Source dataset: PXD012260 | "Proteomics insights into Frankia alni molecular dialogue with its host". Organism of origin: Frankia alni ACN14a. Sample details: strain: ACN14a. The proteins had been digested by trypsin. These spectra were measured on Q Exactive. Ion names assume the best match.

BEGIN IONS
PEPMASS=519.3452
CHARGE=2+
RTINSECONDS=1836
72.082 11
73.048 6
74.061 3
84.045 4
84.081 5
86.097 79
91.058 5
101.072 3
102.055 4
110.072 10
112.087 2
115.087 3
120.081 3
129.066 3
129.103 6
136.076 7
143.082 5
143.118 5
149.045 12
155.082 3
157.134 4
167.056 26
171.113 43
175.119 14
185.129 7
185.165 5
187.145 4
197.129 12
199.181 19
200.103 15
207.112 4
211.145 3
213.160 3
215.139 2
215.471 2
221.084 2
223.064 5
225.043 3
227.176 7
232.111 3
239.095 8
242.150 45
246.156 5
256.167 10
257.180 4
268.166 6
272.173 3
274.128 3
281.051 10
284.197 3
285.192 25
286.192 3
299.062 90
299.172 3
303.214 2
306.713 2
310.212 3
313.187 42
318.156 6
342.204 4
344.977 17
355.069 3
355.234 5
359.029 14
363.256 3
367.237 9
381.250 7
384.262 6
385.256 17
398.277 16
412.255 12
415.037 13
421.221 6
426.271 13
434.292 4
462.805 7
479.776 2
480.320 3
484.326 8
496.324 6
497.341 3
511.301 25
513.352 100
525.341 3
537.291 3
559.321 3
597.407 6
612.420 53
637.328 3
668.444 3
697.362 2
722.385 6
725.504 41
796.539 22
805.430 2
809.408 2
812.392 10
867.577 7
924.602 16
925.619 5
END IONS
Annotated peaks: 72.082 [immonium V] | 84.081 [immonium K-NH3] | 86.097 [immonium L/I] | 101.072 [internal GA-CO] | 112.087 [immonium R-NH3] | 115.087 [internal AA-CO] | 129.066 [internal GA] | 129.103 [y1-H2O] | 143.082 [internal AA] | 143.118 [a2] | 157.134 [internal AL-CO] | 171.113 [b2] | 185.129 [internal AL] | 185.165 [internal LV-CO] | 197.129 [internal VP] | 200.103 [internal GAA] | 211.145 [internal PI] | 213.160 [internal LV] | 242.150 [b3] | 256.167 [internal AAL] | 284.197 [internal ALV] | 285.192 [a4] | 303.214 [y2] | 306.713 [y5 2+] | 310.212 [internal LVP] | 313.187 [b4] | 355.234 [internal AALV] | 363.256 [y6 2+] | 381.250 [internal ALVP] | 398.277 [a5] | 426.271 [b5] | 434.292 [y8 2+] | 462.805 [y9 2+] | 496.324 [y4-NH3] | 513.352 [y4] | 525.341 [b6] | 612.420 [y5] | 725.504 [y6] | 796.539 [y7] | 867.577 [y8] | 924.602 [y9]
Rank 1: LGAALVPIRK (99%)
Monoisotopic mass: 1036.6757 Da
Error: +0.1 ppm
Cleavages seen: 7 of 9
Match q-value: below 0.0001
Protein's organism: Frankia alni
Stretches of unproven order: P7-I8, R9-K10
Looks chimeric with: LLDADPAAPR (2+), giving 175.119 [y1] | 227.176 [b2] | 272.173 [y2] | 342.204 [b3] | 511.301 [y5] | 697.362 [y7] | 812.392 [y8]